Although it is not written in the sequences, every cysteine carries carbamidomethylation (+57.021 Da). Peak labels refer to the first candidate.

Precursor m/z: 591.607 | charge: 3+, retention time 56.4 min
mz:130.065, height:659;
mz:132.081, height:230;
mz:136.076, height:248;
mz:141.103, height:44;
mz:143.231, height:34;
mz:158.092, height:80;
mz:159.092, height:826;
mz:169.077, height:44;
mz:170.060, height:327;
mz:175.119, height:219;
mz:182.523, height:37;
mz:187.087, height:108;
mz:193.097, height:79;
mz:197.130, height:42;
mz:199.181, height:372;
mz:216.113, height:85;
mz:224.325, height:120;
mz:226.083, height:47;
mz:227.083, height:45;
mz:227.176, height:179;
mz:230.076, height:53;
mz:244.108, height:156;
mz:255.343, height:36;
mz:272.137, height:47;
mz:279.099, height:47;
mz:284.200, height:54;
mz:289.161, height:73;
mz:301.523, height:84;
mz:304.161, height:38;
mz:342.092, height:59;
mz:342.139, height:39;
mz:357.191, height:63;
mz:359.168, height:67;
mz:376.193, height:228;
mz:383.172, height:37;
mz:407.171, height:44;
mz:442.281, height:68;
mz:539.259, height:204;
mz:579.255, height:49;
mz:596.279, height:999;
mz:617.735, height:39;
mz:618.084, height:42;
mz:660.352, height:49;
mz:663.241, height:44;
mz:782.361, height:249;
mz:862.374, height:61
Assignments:
136.08: imm Y
158.09: y1-NH3
159.09: imm W
175.12: y1
199.18: a2
216.11: int(GW-CO)
227.18: b2
230.08: int(DN)
244.11: int(GW)
272.14: y2-NH3
279.10: int(YD)
284.20: b3
289.16: y2
357.19: int(LGW)
359.17: y3-NH3
376.19: y3
383.17: y6-NH3++
407.17: int(GWY)
539.26: y4
579.26: y5-NH3
596.28: y5
782.36: y6
Best match: ILGWYDNEWGYSNR, secure
Share of listed intensity explained: 65%
Backbone bonds with an ion: 8 of 13
Species: Streptomyces peucetius
Observed mass: 1771.799 Da
Order not shown by the fragments: W4-E8

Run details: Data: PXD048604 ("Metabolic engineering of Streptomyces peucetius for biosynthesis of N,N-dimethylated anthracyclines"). The biological source of the sample is Streptomyces peucetius subsp. caesius. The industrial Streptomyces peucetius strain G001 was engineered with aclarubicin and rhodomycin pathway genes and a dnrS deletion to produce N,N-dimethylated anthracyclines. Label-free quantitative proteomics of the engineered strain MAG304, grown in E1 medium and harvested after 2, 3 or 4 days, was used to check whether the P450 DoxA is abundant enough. The digestion used trypsin. Instrument: Q Exactive HF; fragmentation: HCD.